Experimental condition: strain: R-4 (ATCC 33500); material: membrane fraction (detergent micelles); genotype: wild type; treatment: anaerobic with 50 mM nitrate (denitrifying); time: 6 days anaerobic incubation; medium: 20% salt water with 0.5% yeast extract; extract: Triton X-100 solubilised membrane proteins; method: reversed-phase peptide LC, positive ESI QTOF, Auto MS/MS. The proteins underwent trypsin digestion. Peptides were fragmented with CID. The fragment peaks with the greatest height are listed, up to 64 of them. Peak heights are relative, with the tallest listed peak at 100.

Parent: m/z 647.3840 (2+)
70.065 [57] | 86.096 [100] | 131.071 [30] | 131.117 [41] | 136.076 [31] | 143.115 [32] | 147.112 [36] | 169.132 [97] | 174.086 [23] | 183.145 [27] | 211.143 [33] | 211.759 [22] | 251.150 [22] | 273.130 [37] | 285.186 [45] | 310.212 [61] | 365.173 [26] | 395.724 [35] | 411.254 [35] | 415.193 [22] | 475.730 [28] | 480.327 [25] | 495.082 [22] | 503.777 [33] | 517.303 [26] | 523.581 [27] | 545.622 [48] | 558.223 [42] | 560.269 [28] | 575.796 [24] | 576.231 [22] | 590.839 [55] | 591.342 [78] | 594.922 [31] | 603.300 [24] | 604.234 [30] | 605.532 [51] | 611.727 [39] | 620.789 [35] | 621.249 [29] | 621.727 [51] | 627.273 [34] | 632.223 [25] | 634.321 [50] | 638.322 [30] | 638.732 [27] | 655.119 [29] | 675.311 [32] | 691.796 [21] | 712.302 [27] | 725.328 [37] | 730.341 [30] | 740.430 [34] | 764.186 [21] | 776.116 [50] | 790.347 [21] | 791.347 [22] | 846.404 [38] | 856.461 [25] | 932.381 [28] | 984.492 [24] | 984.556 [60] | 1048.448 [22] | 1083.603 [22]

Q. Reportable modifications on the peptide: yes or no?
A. No.

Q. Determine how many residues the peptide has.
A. A total of 11 residues.

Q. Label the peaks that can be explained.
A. 86.096 = imm L/I | 591.342 = y(10)++ M+1 | 310.212 = b(3)+ | 984.556 = y(8)+ | 70.065 = imm P | 590.839 = y(10)++ | 147.112 = y(1)+ | 411.254 = b(4)+ | 211.143 = b(2)+ | 183.145 = a(2)+ | 1083.603 = y(9)+

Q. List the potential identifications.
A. LPVTLIHEMIK
How sure: 0.98

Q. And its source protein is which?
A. acetyl-CoA C-acyltransferase (paaJ, I3R638), residues 343 to 353.

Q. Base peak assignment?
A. The ion observed at m/z 86.096 is imm L/I. It represents the immonium ion of leucine or isoleucine.

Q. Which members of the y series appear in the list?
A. y1, y8, y9 and y10.